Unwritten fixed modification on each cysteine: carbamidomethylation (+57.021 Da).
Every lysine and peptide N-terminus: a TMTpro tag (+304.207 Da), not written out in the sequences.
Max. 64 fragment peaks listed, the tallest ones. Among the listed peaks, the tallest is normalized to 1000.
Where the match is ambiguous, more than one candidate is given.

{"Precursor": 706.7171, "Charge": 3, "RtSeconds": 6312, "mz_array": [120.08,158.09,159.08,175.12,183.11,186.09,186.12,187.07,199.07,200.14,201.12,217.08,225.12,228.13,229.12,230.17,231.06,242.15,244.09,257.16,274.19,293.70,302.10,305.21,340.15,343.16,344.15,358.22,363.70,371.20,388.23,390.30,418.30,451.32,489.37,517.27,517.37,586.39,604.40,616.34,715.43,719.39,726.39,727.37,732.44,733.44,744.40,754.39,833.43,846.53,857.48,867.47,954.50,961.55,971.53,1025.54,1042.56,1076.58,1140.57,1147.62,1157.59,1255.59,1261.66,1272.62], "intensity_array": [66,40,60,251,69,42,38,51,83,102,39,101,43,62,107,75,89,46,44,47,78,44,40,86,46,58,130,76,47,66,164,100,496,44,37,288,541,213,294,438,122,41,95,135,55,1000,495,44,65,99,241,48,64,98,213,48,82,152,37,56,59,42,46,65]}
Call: LVSELDDANLQVENVR - 99%
Formula: C84[13C]7H153N23[15N]2O32
Precursor error: +0.3 ppm
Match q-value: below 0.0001
From protein: Utrophin (UTRN, P46939)
Neutral mass: 2117.129 Da
Annotation: y1-NH3 (158.09); DA-CO internal (159.08); y1 (175.12); AN internal (186.09); DA internal (187.07); SE-H2O internal (199.07); NL-CO internal (200.14); LD-CO internal (201.12); SE internal (217.08); NL internal (228.13); LD internal (229.12); DD internal (231.06); LQ internal (242.15); EN internal (244.09); y2-NH3 (257.16); y2 (274.19); DDA internal (302.10); cleaved tag (305.21); VEN internal (343.16); LDD internal (344.15); y6-H2O++ (363.70); y3-NH3 (371.20); y3 (388.23); a1 (390.30); b1 (418.30); a2 (489.37); y4 (517.27); b2 (517.37); b3-H2O (586.39); b3 (604.40); y5 (616.34); b4-H2O (715.43); y6-H2O (726.39); y6-NH3 (727.37); b4 (733.44); y6 (744.40); b5 (846.53); y7 (857.48); y8-NH3 (954.50); b6 (961.55); y8 (971.53); y9-NH3 (1025.54); y9 (1042.56); b7 (1076.58); y10-NH3 (1140.57); b8 (1147.62); y10 (1157.59); y11-NH3 (1255.59); b9 (1261.66); y11 (1272.62)

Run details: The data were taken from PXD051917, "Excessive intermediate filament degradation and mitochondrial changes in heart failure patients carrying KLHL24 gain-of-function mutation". Sample: Homo sapiens. The proteins underwent trypsin digestion. Peptides were fragmented with HCD and the spectra were recorded on Orbitrap Exploris 480.